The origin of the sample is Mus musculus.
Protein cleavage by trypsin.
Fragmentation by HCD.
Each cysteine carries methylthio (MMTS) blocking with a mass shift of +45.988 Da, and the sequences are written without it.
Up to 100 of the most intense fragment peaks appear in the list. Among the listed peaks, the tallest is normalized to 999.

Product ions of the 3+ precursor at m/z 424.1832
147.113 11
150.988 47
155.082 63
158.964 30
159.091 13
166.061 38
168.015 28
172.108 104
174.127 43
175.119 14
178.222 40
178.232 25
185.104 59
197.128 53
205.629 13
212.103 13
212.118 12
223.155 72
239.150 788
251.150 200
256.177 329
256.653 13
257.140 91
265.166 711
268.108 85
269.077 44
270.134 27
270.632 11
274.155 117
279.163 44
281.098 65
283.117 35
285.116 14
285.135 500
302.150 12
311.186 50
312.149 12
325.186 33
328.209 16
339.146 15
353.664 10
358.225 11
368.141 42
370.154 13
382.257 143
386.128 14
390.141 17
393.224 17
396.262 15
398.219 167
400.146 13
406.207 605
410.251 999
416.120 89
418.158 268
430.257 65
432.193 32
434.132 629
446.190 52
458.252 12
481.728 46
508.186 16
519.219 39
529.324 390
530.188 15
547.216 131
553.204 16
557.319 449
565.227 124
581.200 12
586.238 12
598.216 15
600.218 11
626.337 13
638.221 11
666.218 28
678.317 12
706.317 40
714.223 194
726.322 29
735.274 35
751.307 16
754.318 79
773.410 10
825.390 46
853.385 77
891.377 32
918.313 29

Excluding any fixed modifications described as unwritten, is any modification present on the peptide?
No, none to report.

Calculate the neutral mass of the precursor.
Result 1269.528 Da; calc: (m/z − 1.00728) × 3.

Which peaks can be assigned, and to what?
y1 at 168.015; y2 at 281.098; y3 at 418.158; y4 at 565.227; y4^2+ at 283.117; y5 at 714.223; y7 at 918.313; y8^2+ at 508.186; y9^2+ at 586.238; b2 at 256.177; b4 at 410.251; b4^2+ at 205.629; b5 at 557.319; b5^2+ at 279.163; b6 at 706.317; b6^2+ at 353.664; b7 at 853.385; y3-H2O at 400.146; y4-H2O at 547.216; b2-NH3 at 239.150; b4-NH3 at 393.224; a4 at 382.257; a5 at 529.324; a6 at 678.317; a7 at 825.390; PGF internal at 302.150; FHL internal at 398.219; CFH internal at 434.132; RPGF internal at 458.252; FCFH internal at 581.200; PGFCF internal at 598.216; PGFCFH internal at 735.274

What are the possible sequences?
VRPGFCFHLC
How sure: 99%
Not ruled out: none close

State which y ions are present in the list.
y1, y2, y3, y4, y5, y7, y8 and y9.